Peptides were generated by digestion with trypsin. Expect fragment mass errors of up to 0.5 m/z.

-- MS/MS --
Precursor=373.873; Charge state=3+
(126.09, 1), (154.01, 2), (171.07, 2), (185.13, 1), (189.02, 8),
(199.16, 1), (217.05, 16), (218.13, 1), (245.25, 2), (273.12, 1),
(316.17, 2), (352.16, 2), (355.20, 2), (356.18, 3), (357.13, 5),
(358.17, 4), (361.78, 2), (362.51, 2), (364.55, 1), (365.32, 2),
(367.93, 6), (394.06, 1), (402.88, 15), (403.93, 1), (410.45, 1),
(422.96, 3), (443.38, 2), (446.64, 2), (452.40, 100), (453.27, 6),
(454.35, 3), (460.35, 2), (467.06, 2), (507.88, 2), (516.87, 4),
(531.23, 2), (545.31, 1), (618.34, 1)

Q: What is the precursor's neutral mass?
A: The calculation (m/z − 1.00728) × 3 returns 1118.597 Da.

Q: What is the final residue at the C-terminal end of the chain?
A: Lysine [K].

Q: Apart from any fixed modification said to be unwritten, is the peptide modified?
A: No, none.

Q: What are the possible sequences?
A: SEVWETLKK
ID confidence: 0.99

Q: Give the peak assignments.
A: 452.40 y7++ | 217.05 b2 | 402.88 y6++ | 189.02 a2 | 516.87 y8++

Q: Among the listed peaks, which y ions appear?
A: y6, y7 and y8.

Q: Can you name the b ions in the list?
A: b2.

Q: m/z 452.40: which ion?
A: The ion observed at m/z 452.40 is y7++. It represents the last 7 residues (VWETLKK), charge 2+.

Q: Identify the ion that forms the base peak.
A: The signal at m/z 452.40 is annotated y7++: the last 7 residues (VWETLKK), charge 2+.